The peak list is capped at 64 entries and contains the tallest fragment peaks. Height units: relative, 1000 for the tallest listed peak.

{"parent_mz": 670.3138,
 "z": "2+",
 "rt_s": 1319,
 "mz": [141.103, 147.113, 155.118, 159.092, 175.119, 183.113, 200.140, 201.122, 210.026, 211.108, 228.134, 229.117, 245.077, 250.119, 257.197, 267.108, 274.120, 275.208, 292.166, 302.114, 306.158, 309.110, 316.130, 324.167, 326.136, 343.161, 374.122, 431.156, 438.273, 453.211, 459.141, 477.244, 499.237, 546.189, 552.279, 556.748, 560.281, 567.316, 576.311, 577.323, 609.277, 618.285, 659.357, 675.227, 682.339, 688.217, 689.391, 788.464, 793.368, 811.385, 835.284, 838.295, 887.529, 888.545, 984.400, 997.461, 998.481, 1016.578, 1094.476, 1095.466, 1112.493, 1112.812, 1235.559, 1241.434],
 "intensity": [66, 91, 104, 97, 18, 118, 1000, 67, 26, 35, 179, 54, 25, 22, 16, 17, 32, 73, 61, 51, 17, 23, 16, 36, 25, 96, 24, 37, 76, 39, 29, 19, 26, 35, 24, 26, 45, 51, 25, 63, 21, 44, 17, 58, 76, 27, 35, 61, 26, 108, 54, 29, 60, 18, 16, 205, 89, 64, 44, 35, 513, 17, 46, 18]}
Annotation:
| m/z | ion |
|---|---|
| 147.11 | y1 |
| 159.09 | W immonium |
| 200.14 | a2 |
| 201.12 | internal-ID-CO |
| 211.11 | b2-NH3 |
| 228.13 | b2 |
| 229.12 | internal-ID |
| 245.08 | internal-ED |
| 257.20 | y2-H2O |
| 274.12 | internal-DW-CO |
| 275.21 | y2 |
| 292.17 | internal-YK |
| 302.11 | internal-DW |
| 316.13 | internal-WE |
| 326.14 | b3-NH3 |
| 343.16 | b3 |
| 374.12 | internal-EDE |
| 431.16 | internal-DWE |
| 438.27 | y3 |
| 499.24 | y7^2+ |
| 556.75 | y8^2+ |
| 567.32 | y4 |
| 682.34 | y5 |
| 793.37 | y6-H2O |
| 811.39 | y6 |
| 997.46 | y7 |
| 1094.48 | y8-H2O |
| 1095.47 | y8-NH3 |
| 1112.49 | y8 |
Best match: NIDWEDEYKK 0.99
Modified residues: none
Error: +2.9 ppm
Bonds covered: 8 of 9
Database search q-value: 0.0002
Precursor neutral mass: 1338.613 Da
Residues whose order the peaks leave open: N1-I2
Probable co-eluting peptide: SVHEVVLVGGSTR (2+), giving y1 175.12, b3 324.17, b4 453.21, y5 477.24, b5 552.28, y6 576.31, y7 689.39, y8 788.46, y9 887.53, y10 1016.58

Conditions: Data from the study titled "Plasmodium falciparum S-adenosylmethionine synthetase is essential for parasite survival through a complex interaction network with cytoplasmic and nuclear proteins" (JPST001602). Experimental condition: organism: Plasmodium falciparum; strain: NF54; extract: streptavidin pull-down of biotinylated proteins; method: nanoLC-MS/MS Orbitrap Exploris 480 DDA positive mode. Enzyme: trypsin. The fragmentation method was HCD.